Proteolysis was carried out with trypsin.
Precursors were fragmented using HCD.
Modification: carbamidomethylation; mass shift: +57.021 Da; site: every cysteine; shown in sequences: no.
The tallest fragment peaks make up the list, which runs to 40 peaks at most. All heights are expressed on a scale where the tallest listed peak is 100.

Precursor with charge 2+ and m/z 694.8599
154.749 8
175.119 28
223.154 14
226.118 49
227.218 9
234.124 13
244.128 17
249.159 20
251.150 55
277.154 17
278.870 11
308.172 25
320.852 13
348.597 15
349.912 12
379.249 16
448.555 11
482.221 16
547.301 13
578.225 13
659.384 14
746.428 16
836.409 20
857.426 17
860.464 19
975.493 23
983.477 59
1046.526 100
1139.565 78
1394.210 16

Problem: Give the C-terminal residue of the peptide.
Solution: Arginine [R].

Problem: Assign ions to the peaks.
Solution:
- 175.119: y1
- 226.118: b3-H2O
- 244.128: b3
- 659.384: y6
- 746.428: y7
- 860.464: y8
- 975.493: y9
- 1046.526: y10

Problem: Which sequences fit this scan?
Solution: GSVVADNSGQVLSR, 0.99